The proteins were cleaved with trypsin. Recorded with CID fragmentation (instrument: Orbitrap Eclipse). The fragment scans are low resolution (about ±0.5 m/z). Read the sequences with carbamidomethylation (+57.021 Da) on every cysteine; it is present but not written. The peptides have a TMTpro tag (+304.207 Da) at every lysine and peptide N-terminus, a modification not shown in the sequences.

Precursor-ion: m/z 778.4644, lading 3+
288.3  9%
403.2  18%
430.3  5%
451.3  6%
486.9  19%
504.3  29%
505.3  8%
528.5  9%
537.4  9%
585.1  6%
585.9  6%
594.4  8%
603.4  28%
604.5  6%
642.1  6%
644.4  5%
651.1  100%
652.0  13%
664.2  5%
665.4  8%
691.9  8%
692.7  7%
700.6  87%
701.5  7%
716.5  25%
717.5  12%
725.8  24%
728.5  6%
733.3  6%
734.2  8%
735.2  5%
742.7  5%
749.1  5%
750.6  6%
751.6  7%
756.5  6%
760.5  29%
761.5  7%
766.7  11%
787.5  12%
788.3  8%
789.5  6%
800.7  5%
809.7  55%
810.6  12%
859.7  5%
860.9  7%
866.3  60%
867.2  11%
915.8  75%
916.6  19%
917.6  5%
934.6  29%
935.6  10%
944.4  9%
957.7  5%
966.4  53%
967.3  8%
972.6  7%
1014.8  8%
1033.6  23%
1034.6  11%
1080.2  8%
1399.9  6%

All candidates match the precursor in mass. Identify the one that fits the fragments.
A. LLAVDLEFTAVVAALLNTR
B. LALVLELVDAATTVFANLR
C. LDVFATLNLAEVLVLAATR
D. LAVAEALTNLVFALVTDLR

LAVAEALTNLVFALVTDLR, choice D. Matched b and y ions: 2 for A, 4 for B, 2 for C and 12 for D.

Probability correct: 99%
Peak annotations:
288.3: y2
403.2: y3
486.9: b7^2+
504.3: y4
505.3: y4 isotope
537.4: b8^2+
594.4: b9^2+
603.4: y5
604.5: y5 isotope
651.1: b10^2+
700.6: b11^2+
716.5: y6
717.5: y6 isotope
760.5: a5
787.5: y7
788.3: y7 isotope
800.7: b13-H2O^2+
809.7: b13^2+
866.3: b14^2+
915.8: b15^2+
934.6: y8
935.6: y8 isotope
966.4: b16^2+
972.6: b7
1014.8: b17-H2O^2+
1033.6: y9
1034.6: y9 isotope
1080.2: b18^2+
1399.9: b11